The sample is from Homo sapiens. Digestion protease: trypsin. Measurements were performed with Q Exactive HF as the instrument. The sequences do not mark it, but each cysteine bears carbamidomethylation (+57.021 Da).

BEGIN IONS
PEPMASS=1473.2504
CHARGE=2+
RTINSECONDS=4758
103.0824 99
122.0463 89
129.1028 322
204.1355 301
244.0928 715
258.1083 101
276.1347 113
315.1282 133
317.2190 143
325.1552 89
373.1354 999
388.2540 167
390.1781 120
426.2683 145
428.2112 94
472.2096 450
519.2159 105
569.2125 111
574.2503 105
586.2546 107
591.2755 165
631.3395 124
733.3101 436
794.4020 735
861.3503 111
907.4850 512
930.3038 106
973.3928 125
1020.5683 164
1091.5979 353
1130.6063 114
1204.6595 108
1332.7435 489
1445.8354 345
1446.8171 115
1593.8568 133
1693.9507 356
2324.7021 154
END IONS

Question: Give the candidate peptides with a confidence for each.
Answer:
#1 DQEVNFQEYVTFLGALALIYNEALKG | firm

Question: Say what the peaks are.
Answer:
| m/z | ion |
|---|---|
| 204.1355 | y2 |
| 244.0928 | b2 |
| 258.1083 | QE internal |
| 276.1347 | FQ internal |
| 315.1282 | NEA internal |
| 317.2190 | y3 |
| 373.1354 | b3 |
| 388.2540 | y4 |
| 390.1781 | NFQ internal |
| 428.2112 | NEAL internal |
| 472.2096 | b4 |
| 519.2159 | NFQE internal |
| 569.2125 | b5-NH3 |
| 586.2546 | b5 |
| 631.3395 | y6 |
| 733.3101 | b6 |
| 794.4020 | y7 |
| 907.4850 | y8 |
| 973.3928 | b8-NH3 |
| 1020.5683 | y9 |
| 1091.5979 | y10 |
| 1332.7435 | y13 |
| 1445.8354 | y14 |
| 1693.9507 | y16 |

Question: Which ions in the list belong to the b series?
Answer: b2, b3, b4, b5 and b6.

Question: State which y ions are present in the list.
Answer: y2, y3, y4, y6, y7, y8, y9, y10, y13, y14 and y16.

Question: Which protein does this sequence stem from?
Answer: Protein S100-A6 (S100A6, P06703), residues 65 to 90.

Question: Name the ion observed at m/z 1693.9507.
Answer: m/z 1693.9507 is y16: the last 16 residues (TFLGALALIYNEALKG), charge 1+.